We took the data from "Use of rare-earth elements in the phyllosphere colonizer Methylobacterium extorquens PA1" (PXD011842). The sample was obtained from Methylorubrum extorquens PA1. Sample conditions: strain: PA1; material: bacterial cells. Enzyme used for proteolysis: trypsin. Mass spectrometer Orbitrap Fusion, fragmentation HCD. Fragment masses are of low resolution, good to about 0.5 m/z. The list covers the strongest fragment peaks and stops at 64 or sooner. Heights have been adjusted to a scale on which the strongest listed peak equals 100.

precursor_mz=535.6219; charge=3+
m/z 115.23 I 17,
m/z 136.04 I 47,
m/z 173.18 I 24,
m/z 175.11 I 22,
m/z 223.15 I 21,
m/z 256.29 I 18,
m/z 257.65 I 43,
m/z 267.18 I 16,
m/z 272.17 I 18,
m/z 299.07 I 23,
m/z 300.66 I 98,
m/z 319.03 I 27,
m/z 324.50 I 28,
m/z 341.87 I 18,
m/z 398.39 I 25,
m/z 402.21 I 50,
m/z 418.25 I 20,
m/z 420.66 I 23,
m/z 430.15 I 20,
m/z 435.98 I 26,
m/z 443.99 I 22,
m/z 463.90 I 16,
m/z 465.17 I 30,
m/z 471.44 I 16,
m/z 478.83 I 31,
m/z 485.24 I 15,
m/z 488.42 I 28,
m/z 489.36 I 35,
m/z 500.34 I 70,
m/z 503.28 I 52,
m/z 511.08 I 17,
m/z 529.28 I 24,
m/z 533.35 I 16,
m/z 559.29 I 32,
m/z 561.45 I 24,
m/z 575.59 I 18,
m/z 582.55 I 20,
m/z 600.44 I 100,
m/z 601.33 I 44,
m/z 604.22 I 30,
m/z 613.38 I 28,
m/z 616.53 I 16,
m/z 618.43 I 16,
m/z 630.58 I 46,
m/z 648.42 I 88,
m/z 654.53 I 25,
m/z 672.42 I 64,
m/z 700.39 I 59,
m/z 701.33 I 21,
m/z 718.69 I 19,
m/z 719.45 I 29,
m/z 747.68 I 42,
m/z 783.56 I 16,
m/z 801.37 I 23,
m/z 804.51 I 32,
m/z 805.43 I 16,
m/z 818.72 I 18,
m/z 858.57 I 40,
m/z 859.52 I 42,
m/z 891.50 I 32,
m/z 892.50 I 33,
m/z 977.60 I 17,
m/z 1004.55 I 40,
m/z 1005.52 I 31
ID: RGLAYSVGTSLTSHR [0.99]
Modifications: none | Chemical formula: C68H113N23O22 | Mass error: +0.5 ppm | Intensity explained: 27% | Backbone bonds with an ion: 9 of 14 | Stretches of unproven order: R1-A4, T12-H14
Explained peaks: {"648.42": "b6", "500.34": "y4", "700.39": "y6", "136.04": "imm(Y)", "858.57": "y8", "804.51": "b8", "604.22": "b12 2+ or y11 2+", "613.38": "y5", "398.39": "b4", "561.45": "b5", "801.37": "y7", "175.11": "y1", "701.33": "y6 13C", "805.43": "b8 13C", "533.35": "a5"}